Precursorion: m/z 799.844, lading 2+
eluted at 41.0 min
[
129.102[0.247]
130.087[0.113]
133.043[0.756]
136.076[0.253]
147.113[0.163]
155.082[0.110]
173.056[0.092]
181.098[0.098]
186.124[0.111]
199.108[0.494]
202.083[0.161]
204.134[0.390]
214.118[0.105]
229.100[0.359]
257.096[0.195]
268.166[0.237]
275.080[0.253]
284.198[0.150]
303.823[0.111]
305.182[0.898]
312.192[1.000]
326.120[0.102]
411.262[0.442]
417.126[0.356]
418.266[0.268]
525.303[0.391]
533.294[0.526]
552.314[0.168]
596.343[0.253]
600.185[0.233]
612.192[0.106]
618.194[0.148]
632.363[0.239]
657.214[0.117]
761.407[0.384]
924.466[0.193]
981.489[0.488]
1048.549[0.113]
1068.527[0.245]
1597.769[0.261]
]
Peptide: unidentified

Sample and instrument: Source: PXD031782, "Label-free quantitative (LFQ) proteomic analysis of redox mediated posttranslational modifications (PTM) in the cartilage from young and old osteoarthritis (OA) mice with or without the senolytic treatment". The material is from Mus musculus. Sample details: strain: C57BL/6; material: knee joint cartilage; health: osteoarthritis (anterior cruciate ligament transection). Digestion of the proteins employed trypsin. Data were collected on Q Exactive HF.